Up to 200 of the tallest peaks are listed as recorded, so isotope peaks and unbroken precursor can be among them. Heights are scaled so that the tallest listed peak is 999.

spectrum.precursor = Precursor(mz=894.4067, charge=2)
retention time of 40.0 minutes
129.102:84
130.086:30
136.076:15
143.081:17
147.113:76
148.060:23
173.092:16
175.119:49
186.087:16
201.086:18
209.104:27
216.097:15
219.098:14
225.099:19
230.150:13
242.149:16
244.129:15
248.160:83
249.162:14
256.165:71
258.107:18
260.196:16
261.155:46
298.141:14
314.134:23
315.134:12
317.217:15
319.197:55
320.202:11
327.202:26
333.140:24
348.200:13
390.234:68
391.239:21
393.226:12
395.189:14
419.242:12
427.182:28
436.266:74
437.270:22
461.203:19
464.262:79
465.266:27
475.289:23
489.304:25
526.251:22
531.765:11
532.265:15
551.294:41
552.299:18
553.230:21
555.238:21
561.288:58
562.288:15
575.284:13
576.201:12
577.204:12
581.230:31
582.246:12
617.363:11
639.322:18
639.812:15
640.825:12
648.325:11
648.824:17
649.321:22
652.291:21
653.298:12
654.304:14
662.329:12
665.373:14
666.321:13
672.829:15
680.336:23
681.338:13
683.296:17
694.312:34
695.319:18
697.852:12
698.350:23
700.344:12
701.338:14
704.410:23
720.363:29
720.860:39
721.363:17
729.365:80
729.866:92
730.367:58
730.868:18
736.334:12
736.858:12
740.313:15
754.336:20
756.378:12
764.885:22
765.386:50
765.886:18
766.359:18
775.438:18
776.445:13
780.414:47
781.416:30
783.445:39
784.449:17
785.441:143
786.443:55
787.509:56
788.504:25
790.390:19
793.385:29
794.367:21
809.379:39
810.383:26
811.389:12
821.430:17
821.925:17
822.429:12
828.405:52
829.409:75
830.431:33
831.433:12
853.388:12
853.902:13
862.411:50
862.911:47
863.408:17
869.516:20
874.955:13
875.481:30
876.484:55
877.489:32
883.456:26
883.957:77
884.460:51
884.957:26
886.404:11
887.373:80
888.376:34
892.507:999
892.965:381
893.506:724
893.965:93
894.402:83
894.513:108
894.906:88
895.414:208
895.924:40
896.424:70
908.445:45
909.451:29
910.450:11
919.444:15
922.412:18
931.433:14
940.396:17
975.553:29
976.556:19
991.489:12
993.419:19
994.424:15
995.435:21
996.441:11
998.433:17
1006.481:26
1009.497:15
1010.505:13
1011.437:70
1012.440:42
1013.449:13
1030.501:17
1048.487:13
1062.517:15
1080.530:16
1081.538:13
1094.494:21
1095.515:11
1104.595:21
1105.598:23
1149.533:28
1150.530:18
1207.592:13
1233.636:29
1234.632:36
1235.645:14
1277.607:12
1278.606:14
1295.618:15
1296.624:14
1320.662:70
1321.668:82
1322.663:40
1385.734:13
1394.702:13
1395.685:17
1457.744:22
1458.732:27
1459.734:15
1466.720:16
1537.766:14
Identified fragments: y1-H2O (129.102), y1-NH3 (130.086), y1 (147.113), a2 (173.092), b2 (201.086), y2-NH3 (244.129), y2 (261.155), y4 (475.289), b5 (581.230), y11-CH4SO^2+ (640.825), a6 (666.321), y11^2+ (672.829), b6 (694.312), b6 M+1 (695.319), y6-H2O (701.338), y12^2+ (736.858), a7 (765.386), b7 (793.385), y13^2+ (794.367), p-CH4SO^2+ (862.411), p-CH4SO^2+ M+1 (862.911), p-CH4SO^2+ M+2 (863.408), p^2+ (894.402), p^2+ M+1 (894.906), b8 (922.412), y8-CH4SO (931.433), y8 (995.435), y8 M+1 (996.441), y9-CH4SO (1030.501), y9 (1094.494), y10 (1207.592)
First choice: AEDQHLVEM(+15.99)EDTLNK
Conf.: 90%
Mods: oxidation on M9
Chemical formula: C73H118N20O30S
Calculated mass: 1786.8043 Da
Cleavages seen: 10 of 14
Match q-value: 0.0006
Observed mass: 1786.799 Da
Stretches of unproven order: A1-E2, M9-D11, T12-L13

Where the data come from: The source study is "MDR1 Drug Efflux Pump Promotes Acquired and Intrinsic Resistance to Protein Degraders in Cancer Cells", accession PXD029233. The sample was prepared from Homo sapiens. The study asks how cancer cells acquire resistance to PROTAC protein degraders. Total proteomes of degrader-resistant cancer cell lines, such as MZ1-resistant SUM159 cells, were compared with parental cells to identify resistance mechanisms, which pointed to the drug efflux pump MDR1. Sample conditions: strain: SUM159; material: cancer cells; resistance: MZ1-resistant; extract: total proteome. Cleavage enzyme: trypsin. Frag. method: HCD.